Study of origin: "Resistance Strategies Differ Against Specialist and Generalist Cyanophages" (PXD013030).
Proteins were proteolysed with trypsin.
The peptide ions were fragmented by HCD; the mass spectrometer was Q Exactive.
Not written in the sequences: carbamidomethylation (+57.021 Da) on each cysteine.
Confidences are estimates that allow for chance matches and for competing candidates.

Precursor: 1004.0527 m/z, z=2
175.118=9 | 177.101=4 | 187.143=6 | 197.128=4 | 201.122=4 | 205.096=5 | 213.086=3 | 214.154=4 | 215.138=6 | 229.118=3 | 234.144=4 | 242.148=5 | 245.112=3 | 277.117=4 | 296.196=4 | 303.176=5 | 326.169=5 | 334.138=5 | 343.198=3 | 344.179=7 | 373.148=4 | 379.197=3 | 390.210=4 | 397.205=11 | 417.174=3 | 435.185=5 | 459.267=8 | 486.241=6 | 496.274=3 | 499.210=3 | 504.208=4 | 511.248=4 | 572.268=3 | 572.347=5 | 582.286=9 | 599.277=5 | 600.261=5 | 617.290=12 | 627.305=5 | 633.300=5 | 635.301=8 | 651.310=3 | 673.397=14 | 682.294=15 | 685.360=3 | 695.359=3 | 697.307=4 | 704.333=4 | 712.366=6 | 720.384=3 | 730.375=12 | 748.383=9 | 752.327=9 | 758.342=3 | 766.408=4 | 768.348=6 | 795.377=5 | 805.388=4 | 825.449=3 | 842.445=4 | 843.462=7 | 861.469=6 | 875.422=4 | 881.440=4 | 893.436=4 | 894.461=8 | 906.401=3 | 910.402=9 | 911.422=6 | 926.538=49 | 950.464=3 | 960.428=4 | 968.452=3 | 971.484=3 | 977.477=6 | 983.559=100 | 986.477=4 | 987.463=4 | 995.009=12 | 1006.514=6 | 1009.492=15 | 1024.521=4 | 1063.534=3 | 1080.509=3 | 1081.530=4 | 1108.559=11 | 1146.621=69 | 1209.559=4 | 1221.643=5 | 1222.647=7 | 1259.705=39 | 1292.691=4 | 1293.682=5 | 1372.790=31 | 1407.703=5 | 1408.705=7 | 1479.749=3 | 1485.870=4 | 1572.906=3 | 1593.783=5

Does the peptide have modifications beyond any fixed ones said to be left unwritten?
No modifications to list.

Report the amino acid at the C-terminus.
Arginine [R].

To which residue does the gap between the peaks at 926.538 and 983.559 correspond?
That is a gap of 57.021, so it matches glycine (G) (residue mass 57.021).

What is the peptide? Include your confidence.
GFETSILLYGPGVTLGVQR
Estimated confidence: high, 90%

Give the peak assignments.
175.12 y1 | 177.10 a2 | 187.14 int TL-CO | 197.13 int TL-H2O | 201.12 int SI | 205.10 b2 | 215.14 int TL | 277.12 int FE | 303.18 y2 | 334.14 b3 | 417.17 b4-H2O | 435.19 b4 | 459.27 y4 | 504.21 b5-H2O | 572.35 y5 | 617.29 b6-H2O | 635.30 b6 | 673.40 y6 | 720.38 a7 | 730.38 b7-H2O | 748.38 b7 | 843.46 b8-H2O | 861.47 b8 | 926.54 y9 | 983.56 y10 | 1006.51 b9-H2O | 1024.52 b9 | 1063.53 b10-H2O | 1146.62 y11 | 1259.71 y12 | 1372.79 y13 | 1485.87 y14 | 1572.91 y15

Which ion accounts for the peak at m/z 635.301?
The signal at m/z 635.301 is annotated b6: the first 6 residues (GFETSI), charge 1+.

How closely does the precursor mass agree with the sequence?
Theoretical m/z = 1004.0491, thus error = +3.6 ppm.